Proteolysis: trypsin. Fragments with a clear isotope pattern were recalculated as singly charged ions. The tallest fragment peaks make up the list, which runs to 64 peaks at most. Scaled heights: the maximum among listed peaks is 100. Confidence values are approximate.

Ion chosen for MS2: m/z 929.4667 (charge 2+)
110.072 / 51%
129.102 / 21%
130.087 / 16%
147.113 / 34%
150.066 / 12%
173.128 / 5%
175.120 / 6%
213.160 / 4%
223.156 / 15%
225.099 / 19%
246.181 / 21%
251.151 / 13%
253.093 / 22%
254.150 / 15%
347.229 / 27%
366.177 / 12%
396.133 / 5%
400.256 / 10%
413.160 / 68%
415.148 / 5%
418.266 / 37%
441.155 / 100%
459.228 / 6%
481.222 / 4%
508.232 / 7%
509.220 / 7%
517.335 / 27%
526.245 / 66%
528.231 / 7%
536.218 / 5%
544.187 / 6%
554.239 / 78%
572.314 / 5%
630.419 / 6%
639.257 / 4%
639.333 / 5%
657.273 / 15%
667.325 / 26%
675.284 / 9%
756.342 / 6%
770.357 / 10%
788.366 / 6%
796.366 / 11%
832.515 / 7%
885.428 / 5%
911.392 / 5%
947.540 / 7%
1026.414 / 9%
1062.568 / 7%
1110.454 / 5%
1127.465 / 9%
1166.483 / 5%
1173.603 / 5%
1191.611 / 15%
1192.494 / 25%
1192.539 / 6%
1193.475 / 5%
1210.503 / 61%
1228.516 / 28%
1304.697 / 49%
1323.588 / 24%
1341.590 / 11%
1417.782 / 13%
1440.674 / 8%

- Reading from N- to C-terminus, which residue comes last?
  K, lysine.

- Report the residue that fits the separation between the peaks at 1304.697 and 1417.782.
  Observed 113.085, residue mass 113.084, matched to leucine or isoleucine (L/I).

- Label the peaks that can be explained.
  147.113 is y1, 246.181 is y2, 347.229 is y3, 418.266 is y4, 517.335 is y5, 630.419 is y6, 832.515 is y8, 947.540 is y9, 1062.568 is y10, 1191.611 is y11, 1304.697 is y12, 1417.782 is y13, 441.155 is b4, 554.239 is b5, 667.325 is b6, 796.366 is b7, 911.392 is b8, 1026.414 is b9, 1127.465 is b10, 1228.516 is b11, 1341.590 is b12, 1440.674 is b13, 129.102 is y1-18, 130.087 is y1-17, 400.256 is y4-18, 1173.603 is y11-18, 1210.503 is b11-18, 1323.588 is b12-18, 413.160 is a4, 526.245 is a5, 639.333 is a6, 213.160 is internal IV, 223.156 is internal HI-28, 225.099 is internal DH-28, 251.151 is internal HI, 253.093 is internal DH, 366.177 is internal DHI, 110.072 is Imm-H

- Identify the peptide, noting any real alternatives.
  - GMDHIIEDDTTIVATVK [secure]